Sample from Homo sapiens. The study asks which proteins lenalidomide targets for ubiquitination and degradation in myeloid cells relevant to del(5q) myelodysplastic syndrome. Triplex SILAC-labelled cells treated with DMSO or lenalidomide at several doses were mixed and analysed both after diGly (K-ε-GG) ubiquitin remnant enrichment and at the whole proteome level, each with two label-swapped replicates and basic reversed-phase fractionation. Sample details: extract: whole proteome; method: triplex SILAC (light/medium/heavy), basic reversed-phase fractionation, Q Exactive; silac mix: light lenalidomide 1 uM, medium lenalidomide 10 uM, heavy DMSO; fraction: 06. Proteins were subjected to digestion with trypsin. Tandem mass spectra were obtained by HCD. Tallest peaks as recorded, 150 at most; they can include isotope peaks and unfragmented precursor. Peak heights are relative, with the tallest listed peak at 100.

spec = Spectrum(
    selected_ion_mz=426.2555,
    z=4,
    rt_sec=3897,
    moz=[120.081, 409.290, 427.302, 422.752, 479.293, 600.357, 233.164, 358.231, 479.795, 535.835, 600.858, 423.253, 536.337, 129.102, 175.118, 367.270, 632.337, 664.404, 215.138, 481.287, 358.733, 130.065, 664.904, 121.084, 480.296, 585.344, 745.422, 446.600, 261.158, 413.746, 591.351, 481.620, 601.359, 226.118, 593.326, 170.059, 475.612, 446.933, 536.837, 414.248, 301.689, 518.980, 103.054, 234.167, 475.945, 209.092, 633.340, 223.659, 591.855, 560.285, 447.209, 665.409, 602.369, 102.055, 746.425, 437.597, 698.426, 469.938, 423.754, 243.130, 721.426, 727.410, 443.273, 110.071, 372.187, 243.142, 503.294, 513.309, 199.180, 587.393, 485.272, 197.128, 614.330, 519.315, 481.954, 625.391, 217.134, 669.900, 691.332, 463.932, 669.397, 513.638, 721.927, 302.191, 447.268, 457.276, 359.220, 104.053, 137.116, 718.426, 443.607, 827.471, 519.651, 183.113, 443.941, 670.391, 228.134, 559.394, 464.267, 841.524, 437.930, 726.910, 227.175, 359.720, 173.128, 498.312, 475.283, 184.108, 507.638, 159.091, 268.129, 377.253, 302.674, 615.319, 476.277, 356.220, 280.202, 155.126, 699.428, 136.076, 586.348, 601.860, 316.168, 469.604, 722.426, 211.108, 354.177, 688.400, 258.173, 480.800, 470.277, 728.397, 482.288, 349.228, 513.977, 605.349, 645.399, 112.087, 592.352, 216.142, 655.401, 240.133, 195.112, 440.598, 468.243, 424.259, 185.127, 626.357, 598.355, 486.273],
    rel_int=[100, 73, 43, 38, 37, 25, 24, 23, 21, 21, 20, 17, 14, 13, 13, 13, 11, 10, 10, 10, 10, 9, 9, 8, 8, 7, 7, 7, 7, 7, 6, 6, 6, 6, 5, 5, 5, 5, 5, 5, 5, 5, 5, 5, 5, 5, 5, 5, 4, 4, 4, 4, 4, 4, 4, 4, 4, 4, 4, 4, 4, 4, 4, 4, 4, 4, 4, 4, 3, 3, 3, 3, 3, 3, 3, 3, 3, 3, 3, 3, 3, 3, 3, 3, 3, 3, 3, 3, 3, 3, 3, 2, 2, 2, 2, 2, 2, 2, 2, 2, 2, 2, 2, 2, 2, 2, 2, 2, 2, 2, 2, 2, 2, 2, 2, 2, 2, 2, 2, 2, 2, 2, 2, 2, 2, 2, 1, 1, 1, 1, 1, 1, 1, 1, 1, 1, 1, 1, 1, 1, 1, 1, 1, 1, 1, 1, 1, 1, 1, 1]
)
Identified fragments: y1 +R at 175.118, y4²⁺ +ALR at 258.173, y5²⁺ +S at 301.689, y6²⁺ +L at 358.231, y7²⁺ +E at 422.752, y8²⁺ +L at 479.293, y9²⁺ +I at 535.835, y10²⁺ +E at 600.357, y11²⁺ +K at 664.404, y11³⁺ at 443.273, y12²⁺ +N at 721.426, y12³⁺ at 481.287, y13³⁺ +L at 518.980, b2 +FL at 261.158, b4 +NK at 503.294, b5 +E at 632.337, b6 +I at 745.422, y4-NH3 at 498.312, y5-NH3 at 585.344, y6-NH3 at 698.426, y6-H2O²⁺ at 349.228, y7-NH3 at 827.471, y7-H2O²⁺ at 413.746, y10-H2O²⁺ at 591.351, y11-H2O²⁺ at 655.401, b5-H2O at 614.330, b6-H2O at 727.410, b6-NH3 at 728.397, b8-H2O²⁺ at 485.272, a2 at 233.164, internal AL at 185.127, internal IL-CO at 199.180, internal IL at 227.175, internal LN at 228.134, internal NK at 243.142, internal NKE-H2O at 354.177, internal NKE at 372.187, immonium E at 102.055, immonium R-NH3 at 112.087, immonium F at 120.081, immonium F 13C at 121.084, a2 13C at 234.167, y5²⁺ 13C at 302.191, y6²⁺ 13C at 358.733, y7-H2O²⁺ 13C at 414.248, y7²⁺ 13C at 423.253, y7²⁺ 13C2 at 423.754, y7²⁺ 13C3 at 424.259, y11³⁺ 13C at 443.607, y11³⁺ 13C2 at 443.941, y8²⁺ 13C at 479.795, y8²⁺ 13C2 at 480.296, y8²⁺ 13C3 at 480.800, y12³⁺ 13C at 481.620, y12³⁺ 13C2 at 481.954, y12³⁺ 13C3 at 482.288, y13³⁺ 13C at 519.315, y13³⁺ 13C2 at 519.651, y9²⁺ 13C at 536.337, y9²⁺ 13C2 at 536.837, y5-NH3 13C at 586.348, y10-H2O²⁺ 13C at 591.855, y10-H2O²⁺ 13C2 at 592.352, y10²⁺ 13C at 600.858, y10²⁺ 13C2 at 601.359, y10²⁺ 13C3 at 601.860, b5 13C at 633.340, y11²⁺ 13C at 664.904, y11²⁺ 13C2 at 665.409, y6-NH3 13C at 699.428, y12²⁺ 13C at 721.927, y12²⁺ 13C2 at 722.426, b6 13C at 746.425
What it could be:
#1 FLNKEILELSALRR (99%)
Modifications: none
Calculated monoisotopic mass: 1700.9937 Da
Explained intensity: 63%
Taxon: Homo sapiens
Order taken from the database: A11-R13